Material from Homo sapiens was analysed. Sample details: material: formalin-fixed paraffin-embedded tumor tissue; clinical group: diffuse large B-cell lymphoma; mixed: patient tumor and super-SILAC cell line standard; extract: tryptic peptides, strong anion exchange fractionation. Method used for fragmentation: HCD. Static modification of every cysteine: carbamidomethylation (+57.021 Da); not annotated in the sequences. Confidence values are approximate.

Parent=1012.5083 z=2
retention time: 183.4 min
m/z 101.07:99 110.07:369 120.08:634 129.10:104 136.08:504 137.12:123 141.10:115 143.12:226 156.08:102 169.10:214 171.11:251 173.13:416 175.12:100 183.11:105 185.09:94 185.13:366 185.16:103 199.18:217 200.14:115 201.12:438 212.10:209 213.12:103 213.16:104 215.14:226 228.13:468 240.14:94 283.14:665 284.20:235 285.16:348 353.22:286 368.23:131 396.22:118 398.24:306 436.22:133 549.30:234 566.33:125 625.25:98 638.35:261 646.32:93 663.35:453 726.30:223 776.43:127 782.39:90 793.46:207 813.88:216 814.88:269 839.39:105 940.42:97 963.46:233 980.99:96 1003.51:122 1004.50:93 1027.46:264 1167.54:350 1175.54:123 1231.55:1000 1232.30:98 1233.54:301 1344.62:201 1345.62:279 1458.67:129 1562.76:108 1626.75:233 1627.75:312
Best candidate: LGINPANIGFSTLTM(+15.99)ESDK [0.99]
Elemental formula: C87H142N22O31S | Precursor error: +4.4 ppm | Share of listed intensity explained: 50% | Bond coverage: 11 of 18 | Precursor neutral mass: 2023.002 Da | Order taken from the database: L1-G2, P5-A6, G9-F10, M15-K19
Fragment ions: 120.08 [imm F]; 129.10 [y1-H2O]; 143.12 [a2]; 171.11 [b2]; 283.14 [int. NPA]; 284.20 [b3]; 285.16 [int. GIN]; 396.22 [int. INPA]; 398.24 [b4]; 549.30 [b6-NH3]; 566.33 [b6]; 625.25 [y5]; 663.35 [b7-NH3]; 726.30 [y6]; 776.43 [b8-NH3]; 793.46 [b8]; 813.88 [y15++]; 839.39 [y7]; 940.42 [y8]; 963.46 [y9-CH4SO]; 1003.51 [parent-H2O++]; 1027.46 [y9]; 1231.55 [y11]; 1344.62 [y12]; 1458.67 [y13]; 1562.76 [y15-CH4SO]; 1626.75 [y15]; 1627.75 [y15 13C]